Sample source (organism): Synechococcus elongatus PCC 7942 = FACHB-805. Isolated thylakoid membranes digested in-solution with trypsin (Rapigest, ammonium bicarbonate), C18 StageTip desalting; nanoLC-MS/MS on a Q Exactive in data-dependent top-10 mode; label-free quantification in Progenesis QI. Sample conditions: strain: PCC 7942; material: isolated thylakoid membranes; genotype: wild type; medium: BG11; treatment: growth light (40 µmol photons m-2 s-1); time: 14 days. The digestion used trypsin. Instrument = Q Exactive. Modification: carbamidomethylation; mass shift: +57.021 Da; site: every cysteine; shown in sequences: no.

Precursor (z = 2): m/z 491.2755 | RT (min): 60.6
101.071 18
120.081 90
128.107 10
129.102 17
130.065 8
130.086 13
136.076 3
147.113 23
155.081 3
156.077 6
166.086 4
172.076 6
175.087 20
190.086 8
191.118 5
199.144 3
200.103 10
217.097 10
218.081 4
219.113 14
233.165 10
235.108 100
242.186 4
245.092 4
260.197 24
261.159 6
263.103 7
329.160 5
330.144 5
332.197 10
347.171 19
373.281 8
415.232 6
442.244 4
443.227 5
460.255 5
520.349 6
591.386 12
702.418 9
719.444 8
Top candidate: DFQAFILK
Conf.: near certain, 99%
Alternative assignments: none close
Calculated mass: 980.5331 Da
Precursor mass error: +3.4 ppm
Matched intensity: 79%
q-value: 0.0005
Observed mass: 980.536 Da
Annotation: 101.071 immonium Q; 120.081 immonium F; 129.102 y1-H2O; 130.086 y1-NH3; 147.113 y1; 191.118 int. AF-CO; 200.103 int. QA; 219.113 int. AF; 233.165 int. FI-CO; 235.108 a2; 242.186 y2-H2O; 245.092 b2-H2O; 260.197 y2; 261.159 int. FI; 263.103 b2; 332.197 int. AFI; 347.171 int. FQA; 373.281 y3; 460.255 int. QAFI; 520.349 y4; 591.386 y5; 702.418 y6-NH3; 719.444 y6